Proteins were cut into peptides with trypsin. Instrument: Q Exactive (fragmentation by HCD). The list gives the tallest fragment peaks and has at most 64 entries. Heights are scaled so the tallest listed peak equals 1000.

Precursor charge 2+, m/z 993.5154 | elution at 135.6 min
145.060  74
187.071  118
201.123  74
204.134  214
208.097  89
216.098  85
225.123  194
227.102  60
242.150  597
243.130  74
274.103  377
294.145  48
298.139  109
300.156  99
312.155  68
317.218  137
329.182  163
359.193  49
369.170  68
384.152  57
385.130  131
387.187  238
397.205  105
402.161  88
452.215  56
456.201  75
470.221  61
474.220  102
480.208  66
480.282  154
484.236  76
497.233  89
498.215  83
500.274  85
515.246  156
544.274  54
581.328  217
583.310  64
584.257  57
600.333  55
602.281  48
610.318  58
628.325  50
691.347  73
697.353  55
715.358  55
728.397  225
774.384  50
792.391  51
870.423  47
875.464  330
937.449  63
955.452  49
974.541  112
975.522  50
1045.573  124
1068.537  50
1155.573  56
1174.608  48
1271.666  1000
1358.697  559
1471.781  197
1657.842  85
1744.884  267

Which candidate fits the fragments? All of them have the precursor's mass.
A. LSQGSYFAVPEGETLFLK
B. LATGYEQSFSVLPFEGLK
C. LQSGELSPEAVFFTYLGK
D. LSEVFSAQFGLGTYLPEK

Final answer: C, LQSGELSPEAVFFTYLGK. Counting the matched b and y ions gives 3 for A, 1 for B, 19 for C and 1 for D.

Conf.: confident, 99%
Interpreted peaks: y11 at 1271.666, b2 at 242.150, y12 at 1358.697, internal SGE at 274.103, y7 at 875.464, y16 at 1744.884, internal SGEL at 387.187, y6 at 728.397, y5 at 581.328, y2 at 204.134, y13 at 1471.781, b2-NH3 at 225.123, b3 at 329.182, b5 at 515.246, y4 at 480.282, y3 at 317.218, y9 at 1045.573, internal GE at 187.071, y8 at 974.541, internal PEA at 298.139, internal PEAV at 397.205, internal GEL at 300.156, b5-H2O at 497.233, internal QSGE at 402.161, internal QS at 216.098, y15 at 1657.842, b5-NH3 at 498.215, internal SG at 145.060, internal LS at 201.123, internal PEAVFF at 691.347, b3-NH3 at 312.155, internal PE at 227.102, b6-H2O at 610.318, b7 at 715.358, b7-H2O at 697.353, a6 at 600.333, internal PEAVF at 544.274, b6 at 628.325, y10 at 1174.608